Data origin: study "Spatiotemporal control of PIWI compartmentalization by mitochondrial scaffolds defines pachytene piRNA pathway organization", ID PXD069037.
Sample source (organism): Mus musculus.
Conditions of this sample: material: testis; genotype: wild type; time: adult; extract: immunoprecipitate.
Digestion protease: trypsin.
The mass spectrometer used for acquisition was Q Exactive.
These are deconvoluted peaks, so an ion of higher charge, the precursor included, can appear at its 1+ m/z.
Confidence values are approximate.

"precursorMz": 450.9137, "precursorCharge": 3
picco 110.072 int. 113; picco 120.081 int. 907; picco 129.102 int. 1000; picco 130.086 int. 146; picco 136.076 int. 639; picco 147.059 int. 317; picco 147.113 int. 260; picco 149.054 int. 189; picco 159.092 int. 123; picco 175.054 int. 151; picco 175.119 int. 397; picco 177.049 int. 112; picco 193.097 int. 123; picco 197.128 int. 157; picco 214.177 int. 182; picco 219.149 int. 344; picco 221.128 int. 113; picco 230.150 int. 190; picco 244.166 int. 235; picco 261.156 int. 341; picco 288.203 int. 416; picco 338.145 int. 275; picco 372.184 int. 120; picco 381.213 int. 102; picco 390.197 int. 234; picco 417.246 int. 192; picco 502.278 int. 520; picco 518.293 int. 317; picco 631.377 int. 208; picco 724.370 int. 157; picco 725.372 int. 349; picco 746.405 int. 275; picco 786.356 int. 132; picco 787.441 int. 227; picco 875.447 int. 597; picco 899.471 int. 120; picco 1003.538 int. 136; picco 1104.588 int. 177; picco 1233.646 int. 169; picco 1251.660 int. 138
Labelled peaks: immonium F at 120.081 | y1+ at 175.119 | a2+ at 219.149 | internal TK at 230.150 | y2+ at 288.203 | y3+ at 417.246 | y8++ at 502.278 | y4+ at 518.293 | y5+ at 631.377 | y6+ at 746.405 | y7+ at 875.447 | y8+ at 1003.538 | y9+ at 1104.588 | y10-H2O+ at 1233.646 | y10+ at 1251.660
Peptide matches:
  VFTKEDLTEIR (prob. 0.99)
Chemical formula: C60H99N15O20
Precursor mass error: +0.1 ppm
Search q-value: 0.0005
Organism: Mus musculus
Termini: one end was not made by the enzyme